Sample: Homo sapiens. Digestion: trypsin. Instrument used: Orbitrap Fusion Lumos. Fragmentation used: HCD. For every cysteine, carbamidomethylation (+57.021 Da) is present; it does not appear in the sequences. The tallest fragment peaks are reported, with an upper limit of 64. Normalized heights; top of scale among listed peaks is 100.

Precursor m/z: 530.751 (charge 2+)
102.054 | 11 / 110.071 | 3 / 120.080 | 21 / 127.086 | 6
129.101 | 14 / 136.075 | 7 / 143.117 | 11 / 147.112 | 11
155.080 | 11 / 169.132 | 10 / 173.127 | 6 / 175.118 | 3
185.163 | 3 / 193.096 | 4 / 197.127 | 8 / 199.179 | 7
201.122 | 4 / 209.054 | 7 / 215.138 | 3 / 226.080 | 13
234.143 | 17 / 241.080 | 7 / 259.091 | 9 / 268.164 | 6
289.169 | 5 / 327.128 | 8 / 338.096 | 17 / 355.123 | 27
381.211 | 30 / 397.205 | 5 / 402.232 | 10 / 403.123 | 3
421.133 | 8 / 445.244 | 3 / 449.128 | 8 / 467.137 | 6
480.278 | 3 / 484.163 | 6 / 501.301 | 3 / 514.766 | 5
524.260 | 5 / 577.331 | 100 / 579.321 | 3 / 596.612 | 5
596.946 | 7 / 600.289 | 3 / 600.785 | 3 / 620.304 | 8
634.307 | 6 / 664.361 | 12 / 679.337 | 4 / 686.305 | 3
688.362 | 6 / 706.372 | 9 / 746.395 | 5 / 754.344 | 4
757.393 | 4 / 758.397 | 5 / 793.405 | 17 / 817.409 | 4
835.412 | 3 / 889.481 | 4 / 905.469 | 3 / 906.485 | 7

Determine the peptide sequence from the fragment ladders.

Precursor (2+) at m/z 530.751: neutral mass 1059.487 Da.

y ladder from the C-terminus, baseline water + proton = 19.018:
y1 147.112: +128.094 = K
y2 234.143: +87.031 = S
y3 381.211: +147.068 = F
y4 480.278: +99.067 = V
y5 577.331: +97.053 = P
y6 706.372: +129.041 = E
y7 835.412: +129.040 = E
Last y ion to MH+: 225.08 = a stretch of undetermined residues

Reading from the N-terminal end, the b series starts at a proton (1.007):
b? 226.080: +225.073 = a stretch of undetermined residues
b? 355.123: +129.043 = E
b? 484.163: +129.040 = E

Combined: <225.073>EEPVFSK. These steps give only the mass of each gap.

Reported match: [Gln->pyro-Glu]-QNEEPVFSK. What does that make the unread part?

225.073: [Gln->pyro-Glu]-QN, 225.075 by calculation
Its calculated mass is 1059.487 Da, and the precursor gives 1059.487.

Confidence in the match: 99%
Labelled peaks:
y5 577.331
y3 381.211
b3 355.123
immonium F 120.080
y2 234.143
b3-NH3 338.096
y1-H2O 129.101
b2 226.080
y1 147.112
immonium E 102.054
int(PV-CO) 169.132
y6 706.372
int(EE) 259.091
int(PV) 197.127
a3 327.128
b2-NH3 209.054
int(EE-H2O) 241.080
y6-H2O 688.362
b4 484.163
b4-NH3 467.137
y5++ 289.169
y7-H2O 817.409
y4 480.278
y7 835.412